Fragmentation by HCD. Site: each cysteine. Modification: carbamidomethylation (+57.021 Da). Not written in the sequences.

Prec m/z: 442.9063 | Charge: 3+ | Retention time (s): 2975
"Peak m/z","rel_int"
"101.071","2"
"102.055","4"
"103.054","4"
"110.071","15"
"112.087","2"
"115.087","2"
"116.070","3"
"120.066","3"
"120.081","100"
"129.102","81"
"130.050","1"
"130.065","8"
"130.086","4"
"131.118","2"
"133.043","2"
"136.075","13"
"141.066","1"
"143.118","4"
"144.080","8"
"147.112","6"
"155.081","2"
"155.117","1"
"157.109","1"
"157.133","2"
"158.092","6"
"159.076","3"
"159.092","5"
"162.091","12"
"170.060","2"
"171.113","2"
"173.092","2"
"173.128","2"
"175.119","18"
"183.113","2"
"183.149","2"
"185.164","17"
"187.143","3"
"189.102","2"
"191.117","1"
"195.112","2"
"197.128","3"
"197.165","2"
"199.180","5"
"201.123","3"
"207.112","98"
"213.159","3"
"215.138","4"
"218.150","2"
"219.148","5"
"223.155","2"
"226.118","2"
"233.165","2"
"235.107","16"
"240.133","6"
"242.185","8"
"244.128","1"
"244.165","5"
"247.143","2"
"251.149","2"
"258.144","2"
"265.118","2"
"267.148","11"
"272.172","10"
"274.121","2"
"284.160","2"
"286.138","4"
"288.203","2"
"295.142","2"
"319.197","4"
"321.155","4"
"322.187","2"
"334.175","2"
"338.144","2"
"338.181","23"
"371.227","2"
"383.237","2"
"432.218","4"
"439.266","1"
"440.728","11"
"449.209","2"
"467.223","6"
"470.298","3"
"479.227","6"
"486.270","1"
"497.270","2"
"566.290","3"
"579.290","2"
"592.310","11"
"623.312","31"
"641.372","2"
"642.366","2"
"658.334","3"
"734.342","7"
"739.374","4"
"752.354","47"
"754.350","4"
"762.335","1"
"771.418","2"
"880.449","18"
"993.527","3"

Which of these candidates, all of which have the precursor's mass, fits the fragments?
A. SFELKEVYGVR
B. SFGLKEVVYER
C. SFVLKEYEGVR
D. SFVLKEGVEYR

(D)

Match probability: 99%
Fragment matches: 120.08 = imm(F); 207.11 = a2; 752.35 = y6; 623.31 = y5; 338.18 = y2; 880.45 = y7; 175.12 = y1; 185.16 = int VL-28; 235.11 = b2; 136.08 = imm(Y); 440.73 = y7^2+; 242.19 = int LK; 734.34 = y6-18; 467.22 = y3; 240.13 = int KE-18; 158.09 = y1-17; 219.15 = int FV-28; 102.06 = imm(E); 286.14 = int EGV; 321.16 = y2-17; 432.22 = y7-17^2+; 566.29 = y4; 993.53 = y8; 213.16 = int VL; 470.30 = int VLKE; 371.23 = int LKE; 258.14 = int KE; 497.27 = y8^2+; 112.09 = imm(R-17); 247.14 = int FV; 334.18 = b3; 449.21 = y3-18; 157.11 = y1-18